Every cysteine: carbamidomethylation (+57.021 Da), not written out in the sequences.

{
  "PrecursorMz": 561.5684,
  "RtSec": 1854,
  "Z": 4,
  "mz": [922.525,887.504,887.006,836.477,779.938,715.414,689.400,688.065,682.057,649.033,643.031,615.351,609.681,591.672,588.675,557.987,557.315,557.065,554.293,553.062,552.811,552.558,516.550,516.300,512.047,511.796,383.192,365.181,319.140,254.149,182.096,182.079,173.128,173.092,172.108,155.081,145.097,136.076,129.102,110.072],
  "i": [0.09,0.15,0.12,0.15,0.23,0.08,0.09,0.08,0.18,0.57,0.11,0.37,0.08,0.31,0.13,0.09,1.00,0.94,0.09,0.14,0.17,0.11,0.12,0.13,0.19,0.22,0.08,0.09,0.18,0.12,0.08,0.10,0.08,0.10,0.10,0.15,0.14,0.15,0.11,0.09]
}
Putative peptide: QAVTATLEEKRKEKAKIHY
Certainty: 99%
Molecular formula: C99H167N29O30
Calculated mass: 2242.2434 Da
Mass error: +0.5 ppm
Matched intensity: 80%
Observed mass: 2242.244 Da
Explained peaks: 557.315: prec-NH3⁴⁺ | 557.065: prec-H2O⁴⁺ | 649.033: y16³⁺ | 615.351: y15³⁺ | 591.672: y14³⁺ | 779.938: y12²⁺ | 511.796: y17⁴⁺ | 512.047: y17⁴⁺+i | 682.057: y17³⁺ | 319.140: y2 | 836.477: y13²⁺ | 136.076: Y immonium | 887.504: y14²⁺+i | 155.081: int. TA-H2O | 145.097: int. TA-CO | 887.006: y14²⁺ | 182.079: y1 | 173.092: int. TA | 172.108: a2 | 557.987: y13³⁺ | 922.525: y15²⁺ | 110.072: H immonium | 554.293: b6-H2O | 383.192: b4-NH3 | 715.414: y11²⁺ | 182.096: b2-H2O | 688.065: b18³⁺

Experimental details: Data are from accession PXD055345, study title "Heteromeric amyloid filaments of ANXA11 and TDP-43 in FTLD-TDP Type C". organism=Homo sapiens. Sample conditions: material: prefrontal cortex, sarkosyl-insoluble filament extract; clinical group: FTLD-TDP type C; extract: sarkosyl-insoluble, chymotrypsin digest; fraction: 3. Protein cleavage by chymotrypsin. Instrument = Q Exactive Plus; fragmentation = HCD.